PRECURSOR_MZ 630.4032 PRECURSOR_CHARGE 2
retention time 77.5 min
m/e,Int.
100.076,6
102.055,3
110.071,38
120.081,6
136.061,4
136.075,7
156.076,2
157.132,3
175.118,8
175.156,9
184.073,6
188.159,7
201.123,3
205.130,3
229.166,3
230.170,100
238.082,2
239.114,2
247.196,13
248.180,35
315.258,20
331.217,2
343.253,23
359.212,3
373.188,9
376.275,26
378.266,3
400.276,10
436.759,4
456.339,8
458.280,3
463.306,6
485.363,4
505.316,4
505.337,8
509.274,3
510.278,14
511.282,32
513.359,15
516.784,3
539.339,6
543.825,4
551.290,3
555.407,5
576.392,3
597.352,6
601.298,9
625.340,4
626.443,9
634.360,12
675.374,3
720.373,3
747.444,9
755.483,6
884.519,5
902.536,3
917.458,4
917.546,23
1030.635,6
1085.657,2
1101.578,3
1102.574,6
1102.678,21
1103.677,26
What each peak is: {"imm(E)": 102.055, "whole tag": 230.170, "a1": 315.258, "b1": 343.253, "y1": 376.275, "b2": 400.276, "a3": 485.363, "y2": 505.316, "b3": 513.359, "b4": 626.443, "y3": 634.360, "y4": 747.444, "b5": 755.483, "b6": 884.519, "y6": 917.546}
Top hit: [+229.1629]-IGLIEEK[+229.1629] - leaning; alternatively [+229.1629]-LGLIEEK[+229.1629] - doubtful
The I/L forms fit the peaks equally well.
Measured neutral mass: 1258.792 Da

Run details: Source organism: Plasmodium falciparum. Experimental condition: material: schizont-infected erythrocytes; genotype: PfAIP-2xFKBP-GFP with mCherry-FRB-BirA* ligase; extract: streptavidin enrichment of biotinylated proteins; method: TMT labelling, nanoLC-MS/MS Q Exactive Plus, positive DDA; mixed samples: rapalog-treated and untreated. Digestion of the proteins employed trypsin.